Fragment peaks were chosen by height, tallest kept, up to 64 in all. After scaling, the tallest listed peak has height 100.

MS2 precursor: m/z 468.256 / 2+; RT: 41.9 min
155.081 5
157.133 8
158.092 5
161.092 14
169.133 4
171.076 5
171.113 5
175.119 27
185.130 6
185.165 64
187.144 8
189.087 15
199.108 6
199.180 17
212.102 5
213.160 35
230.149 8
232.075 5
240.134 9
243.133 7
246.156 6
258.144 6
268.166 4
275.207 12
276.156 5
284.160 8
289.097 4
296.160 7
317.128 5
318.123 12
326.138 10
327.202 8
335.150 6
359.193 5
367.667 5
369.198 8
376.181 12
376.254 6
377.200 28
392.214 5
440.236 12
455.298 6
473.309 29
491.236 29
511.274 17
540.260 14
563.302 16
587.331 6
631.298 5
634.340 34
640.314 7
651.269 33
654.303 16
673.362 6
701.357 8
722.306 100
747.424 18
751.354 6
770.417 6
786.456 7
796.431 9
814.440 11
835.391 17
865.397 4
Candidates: {"STIASVTEK": 0.99}
Chemical formula: C39H70N10O16
Monoisotopic mass: 934.4971 Da
Cleavages seen: 5 of 8
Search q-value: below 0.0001
Protein match: FAS1-like dehydratase domain-containing protein (SPO1598, Q5LT16)
Location: 105-113
Organism: Ruegeria pomeroyi
Labelled peaks:
634.340  y6
377.200  y3
747.424  y7
563.302  y5
189.087  b2
161.092  a2
284.160  b3-18
258.144  y2-18
276.156  y2
359.193  y3-18
171.076  b2-18
Likely interfering peptide: VLAC[+57.0215]GVC[+57.0215]R, 2+, precursor 467.73. Ions: y1 175.119, b2 213.160, y2 335.150, y4 491.236, y5 651.269, y6 722.306, y7 835.391

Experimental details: Species in the dataset: Alteromonas macleodii and Ruegeria pomeroyi DSS-3. Protein digestion was performed with trypsin. The peptides were measured on Orbitrap Fusion.